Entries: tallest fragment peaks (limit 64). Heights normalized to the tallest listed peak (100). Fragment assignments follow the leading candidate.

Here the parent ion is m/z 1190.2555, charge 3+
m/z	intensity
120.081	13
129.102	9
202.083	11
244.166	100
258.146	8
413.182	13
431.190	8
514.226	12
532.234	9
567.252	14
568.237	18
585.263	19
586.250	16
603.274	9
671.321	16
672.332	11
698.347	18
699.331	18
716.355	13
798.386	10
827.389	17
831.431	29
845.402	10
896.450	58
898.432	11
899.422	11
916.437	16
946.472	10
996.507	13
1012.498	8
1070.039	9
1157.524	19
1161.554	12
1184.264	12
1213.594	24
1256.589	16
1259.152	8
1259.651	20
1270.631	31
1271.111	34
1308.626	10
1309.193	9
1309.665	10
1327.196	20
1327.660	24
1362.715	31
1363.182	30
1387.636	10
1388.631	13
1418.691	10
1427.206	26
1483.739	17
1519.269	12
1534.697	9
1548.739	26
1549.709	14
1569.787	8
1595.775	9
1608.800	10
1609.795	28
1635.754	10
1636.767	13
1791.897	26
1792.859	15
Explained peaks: 244.166: y2, 896.450: y17²⁺, 1270.631: y24²⁺, 831.431: y8, 1791.897: y17, 1427.206: y27²⁺, 1213.594: y23²⁺, 585.263: b7-H2O, 698.347: b8-H2O, 699.331: b8-NH3, 827.389: b9-H2O, 1483.739: y28²⁺, 916.437: b10, 586.250: b7-NH3, 120.081: immonium F, 716.355: b8, 996.507: y19²⁺, 413.182: b5-H2O, 514.226: b6-H2O, 1184.264: prec-H2O³⁺, 1519.269: y29²⁺, 1161.554: y11, 899.422: b10-NH3, 898.432: b10-H2O, 202.083: b2, 845.402: b9, 1308.626: y12, 798.386: y15²⁺, 946.472: y9, 1418.691: y27-NH3²⁺, 603.274: b7, 1595.775: y15, 129.102: y1-H2O, 1070.039: y20²⁺, 532.234: b6, 431.190: b5, 1012.498: b11-NH3, 258.146: y4²⁺, 1569.787: y30²⁺
Interpretation: SNTGATALEALNGTEFSIPVSSLFTNDGTGTRDPK
Confidence: 0.99
PTMs: none
Theoretical neutral mass: 3567.7329 Da
Mass error: +3.3 ppm
Backbone bonds with an ion: 19 of 34
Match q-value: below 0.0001
Species: Cellulophaga lytica
Order not fixed by the main ion series: S1-N2, T3-A5, G13-E15, S17-I18, P19-V20, S21-L23, T25-N26, G28-T31, R32-D33, P34-K35

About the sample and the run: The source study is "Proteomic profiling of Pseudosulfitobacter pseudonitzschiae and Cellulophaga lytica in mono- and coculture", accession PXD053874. Species listed for the study: Cellulophaga lytica and Pseudosulfitobacter pseudonitzschiae. Experimental condition: material: cells from agar colonies; medium: RMAR agar (1.2% agar). Peptides were generated by digestion with trypsin. Recorded with HCD fragmentation (instrument: Orbitrap Exploris 480).